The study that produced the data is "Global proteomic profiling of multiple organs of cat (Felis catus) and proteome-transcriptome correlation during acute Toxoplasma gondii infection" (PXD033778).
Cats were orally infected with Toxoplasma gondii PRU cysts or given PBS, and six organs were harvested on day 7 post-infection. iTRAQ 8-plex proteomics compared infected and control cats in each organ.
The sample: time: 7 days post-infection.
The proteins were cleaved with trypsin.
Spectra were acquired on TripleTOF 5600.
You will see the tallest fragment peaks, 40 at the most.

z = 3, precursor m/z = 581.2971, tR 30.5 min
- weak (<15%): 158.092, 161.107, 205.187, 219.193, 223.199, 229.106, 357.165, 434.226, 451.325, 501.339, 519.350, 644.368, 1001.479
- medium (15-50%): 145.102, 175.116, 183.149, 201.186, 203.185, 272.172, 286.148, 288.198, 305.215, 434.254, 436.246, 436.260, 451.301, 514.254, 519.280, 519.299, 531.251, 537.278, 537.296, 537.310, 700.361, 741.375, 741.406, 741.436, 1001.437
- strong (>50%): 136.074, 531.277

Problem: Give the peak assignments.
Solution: imm(Y) = 136.07 | y1-NH3 = 158.09 | y1 = 175.12 | y2-NH3 = 286.15 | y3 = 434.23 | b1 = 436.26 | y4-NH3 = 514.25 | b2-H2O = 519.30 | y4 = 531.28 | b2 = 537.30 | b3 = 700.36 | y6 = 741.41 | b6 = 1001.44

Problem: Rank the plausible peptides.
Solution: (itraq8)-MTYEGDPIPMQR
Est. probability: 99%

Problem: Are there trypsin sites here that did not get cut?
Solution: Missed sites: 0.

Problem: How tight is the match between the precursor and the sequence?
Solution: Compared with the calculated m/z (581.2900), the error amounts to +12.2 ppm.